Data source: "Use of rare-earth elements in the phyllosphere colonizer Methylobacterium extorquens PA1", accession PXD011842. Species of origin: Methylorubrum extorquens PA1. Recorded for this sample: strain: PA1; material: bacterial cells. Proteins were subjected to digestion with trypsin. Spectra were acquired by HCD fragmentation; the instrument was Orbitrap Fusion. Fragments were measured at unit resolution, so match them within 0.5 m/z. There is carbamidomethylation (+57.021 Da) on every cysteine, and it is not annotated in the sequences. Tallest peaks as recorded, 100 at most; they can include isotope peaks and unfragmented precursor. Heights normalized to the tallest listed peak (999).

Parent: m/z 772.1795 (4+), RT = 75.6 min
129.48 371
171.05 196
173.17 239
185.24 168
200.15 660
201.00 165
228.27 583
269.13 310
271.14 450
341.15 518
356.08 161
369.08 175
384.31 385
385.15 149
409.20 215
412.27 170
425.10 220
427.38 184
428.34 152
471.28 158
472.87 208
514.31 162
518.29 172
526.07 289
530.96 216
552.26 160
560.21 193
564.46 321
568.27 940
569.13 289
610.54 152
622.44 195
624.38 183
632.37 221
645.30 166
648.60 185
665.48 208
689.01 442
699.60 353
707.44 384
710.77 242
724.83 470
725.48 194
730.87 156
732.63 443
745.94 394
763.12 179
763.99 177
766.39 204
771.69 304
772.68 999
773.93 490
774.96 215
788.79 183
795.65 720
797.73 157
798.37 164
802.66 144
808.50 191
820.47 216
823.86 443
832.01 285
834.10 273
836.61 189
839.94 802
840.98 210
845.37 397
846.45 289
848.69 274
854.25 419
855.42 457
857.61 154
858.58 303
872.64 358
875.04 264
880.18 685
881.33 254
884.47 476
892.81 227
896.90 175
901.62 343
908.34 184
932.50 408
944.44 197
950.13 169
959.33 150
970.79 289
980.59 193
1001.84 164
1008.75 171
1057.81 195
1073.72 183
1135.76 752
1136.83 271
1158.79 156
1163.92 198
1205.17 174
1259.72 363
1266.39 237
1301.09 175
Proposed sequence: unknown
Measured neutral mass: 3084.689 Da